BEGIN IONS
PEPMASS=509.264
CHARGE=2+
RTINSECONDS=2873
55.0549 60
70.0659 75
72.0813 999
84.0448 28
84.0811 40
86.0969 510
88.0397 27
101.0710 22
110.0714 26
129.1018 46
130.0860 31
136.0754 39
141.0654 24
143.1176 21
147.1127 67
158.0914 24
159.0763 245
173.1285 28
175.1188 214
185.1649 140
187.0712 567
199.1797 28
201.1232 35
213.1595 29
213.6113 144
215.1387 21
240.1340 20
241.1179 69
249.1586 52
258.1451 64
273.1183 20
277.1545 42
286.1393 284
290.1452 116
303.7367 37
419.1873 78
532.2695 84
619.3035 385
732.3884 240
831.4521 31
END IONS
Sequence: DAVLSIEDR
Est. probability: 99%
Modified residues: none
Chemical formula: C42H72N12O17
Calculated mass: 1016.5138 Da
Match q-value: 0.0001
Observed mass: 1016.513 Da
Residues the ladder does not order: D1-A2
Marked peaks:
Imm-V 72.0813
Imm-E-18 84.0448
Imm-L/I 86.0969
a1 88.0397
y1-17 158.0914
a2 159.0763
internal LS-28 173.1285
y1 175.1188
internal VL-28 185.1649
b2 187.0712
internal LS 201.1232
internal VL 213.1595
a3 258.1451
y2-17 273.1183
b3 286.1393
y2 290.1452
y3 419.1873
y4 532.2695
y5 619.3035
y6 732.3884
y7 831.4521

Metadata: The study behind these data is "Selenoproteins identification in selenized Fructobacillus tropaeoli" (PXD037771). The material is from Fructobacillus tropaeoli. The sample: strain: CRL 2034; material: cell-free extract; medium: MRSf; time: 24 h growth; extract: size-exclusion chromatography selenium peak fraction, trypsin digest. Enzyme: trypsin. Run on Q Exactive HF, fragmented with HCD.